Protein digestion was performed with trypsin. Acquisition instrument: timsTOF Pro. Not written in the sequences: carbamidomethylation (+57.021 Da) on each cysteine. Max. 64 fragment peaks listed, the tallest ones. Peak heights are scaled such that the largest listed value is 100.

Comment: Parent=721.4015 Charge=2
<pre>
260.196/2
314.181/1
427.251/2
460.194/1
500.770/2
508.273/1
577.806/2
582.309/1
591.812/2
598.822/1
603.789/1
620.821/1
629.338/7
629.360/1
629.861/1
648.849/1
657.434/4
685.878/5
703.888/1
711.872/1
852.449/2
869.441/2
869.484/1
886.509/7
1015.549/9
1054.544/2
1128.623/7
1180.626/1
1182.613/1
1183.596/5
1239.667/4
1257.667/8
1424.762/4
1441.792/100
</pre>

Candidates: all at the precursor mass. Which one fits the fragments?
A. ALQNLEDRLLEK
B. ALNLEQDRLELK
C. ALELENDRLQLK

The answer is C.

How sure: very strong
Marked peaks:
m/z 260.20: y(2)
m/z 427.25: b(4)
m/z 508.27: y(8)++
m/z 591.81: b(10)++
m/z 620.82: y(10)-NH3++
m/z 629.34: y(10)++
m/z 657.43: y(5)
m/z 685.88: y(11)++
m/z 869.48: y(7)-NH3
m/z 886.51: y(7)
m/z 1015.55: y(8)
m/z 1054.54: b(9)
m/z 1128.62: y(9)
m/z 1182.61: b(10)
m/z 1239.67: y(10)-H2O
m/z 1257.67: y(10)
m/z 1441.79: precursor